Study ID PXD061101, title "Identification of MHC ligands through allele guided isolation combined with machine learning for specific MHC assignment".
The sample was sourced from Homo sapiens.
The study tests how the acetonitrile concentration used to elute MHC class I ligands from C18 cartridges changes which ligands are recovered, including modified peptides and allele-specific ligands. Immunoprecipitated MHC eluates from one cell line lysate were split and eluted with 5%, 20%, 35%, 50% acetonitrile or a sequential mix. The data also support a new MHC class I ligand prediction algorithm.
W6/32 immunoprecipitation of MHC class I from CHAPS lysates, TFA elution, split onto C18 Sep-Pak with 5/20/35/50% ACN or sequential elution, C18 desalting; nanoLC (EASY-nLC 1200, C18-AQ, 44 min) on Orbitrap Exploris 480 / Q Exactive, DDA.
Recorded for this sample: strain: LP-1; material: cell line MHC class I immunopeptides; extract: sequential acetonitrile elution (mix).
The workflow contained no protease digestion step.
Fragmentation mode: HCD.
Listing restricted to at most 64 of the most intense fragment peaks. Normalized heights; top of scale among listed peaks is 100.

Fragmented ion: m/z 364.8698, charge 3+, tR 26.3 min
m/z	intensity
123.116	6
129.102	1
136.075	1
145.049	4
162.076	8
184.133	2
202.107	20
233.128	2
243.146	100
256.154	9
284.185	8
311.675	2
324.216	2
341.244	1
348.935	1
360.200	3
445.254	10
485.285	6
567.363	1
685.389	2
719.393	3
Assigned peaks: 243.15 -> y4++; 485.29 -> y4; 360.20 -> y6++; 719.39 -> y6; 311.68 -> y5++; 136.08 -> imm Y
Candidates: {"IPYPHNVPR": "90%"}
Modified residues: none
Chemical formula: C51H77N15O12
Monoisotopic mass: 1091.5876 Da
Precursor mass error: -0.0 ppm
Bonds covered: 3 of 8
Species: Homo sapiens
Precursor neutral mass: 1091.588 Da
Order not fixed by the main ion series: I1-Y3, N6-R9